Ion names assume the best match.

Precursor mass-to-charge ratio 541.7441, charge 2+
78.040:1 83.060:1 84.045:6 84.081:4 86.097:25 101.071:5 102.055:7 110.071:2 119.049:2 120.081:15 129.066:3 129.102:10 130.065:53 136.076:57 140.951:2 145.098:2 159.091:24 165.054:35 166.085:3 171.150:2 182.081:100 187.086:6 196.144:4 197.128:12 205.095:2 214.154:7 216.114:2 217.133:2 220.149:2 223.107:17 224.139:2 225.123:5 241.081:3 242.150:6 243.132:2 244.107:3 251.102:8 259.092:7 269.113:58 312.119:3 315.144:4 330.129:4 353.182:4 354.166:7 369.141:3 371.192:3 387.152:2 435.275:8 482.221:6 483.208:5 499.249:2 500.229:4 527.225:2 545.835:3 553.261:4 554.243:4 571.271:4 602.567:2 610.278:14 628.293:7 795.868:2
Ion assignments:
182.081,y1 +Y
269.113,y2 +S
242.150,b2 +QI
371.192,b3 +E
571.271,b5 +EA
628.293,b6 +G
251.102,y2-H2O
224.139,b2-H2O
225.123,b2-NH3
353.182,b3-H2O
354.166,b3-NH3
482.221,b4-H2O
483.208,b4-NH3
553.261,b5-H2O
554.243,b5-NH3
610.278,b6-H2O
101.071,a1
214.154,a2
129.066,AG internal
216.114,GW-CO internal
241.081,EE-H2O internal
243.132,IE internal
244.107,GW internal
259.092,EE internal
312.119,EEA-H2O internal
315.144,AGW internal
330.129,EEA internal
387.152,EEAG internal
84.045,E-H2O immonium
86.097,L/I immonium
102.055,E immonium
136.076,Y immonium
159.091,W immonium
Ranked matches:
#1 QIEEAGWSY - 99%
Monoisotopic mass: 1081.4716 Da | Precursor mass error: +1.9 ppm | Matched intensity: 67% | Bonds covered: 6 of 8 | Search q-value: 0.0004 | Protein match: ATP-dependent 6-phosphofructokinase, muscle type (PFKM, P08237) | Protein's organism: Homo sapiens | Measured neutral mass: 1081.474 Da | Residues whose order the peaks leave open: Q1-I2, E4-A5

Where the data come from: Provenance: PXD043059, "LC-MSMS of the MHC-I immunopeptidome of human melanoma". The sample material stems from Homo sapiens. Experimental condition: extract: MHC class I immunoprecipitated peptides. The peptides were not produced by a protease digestion step. The instrument used was orbitrap.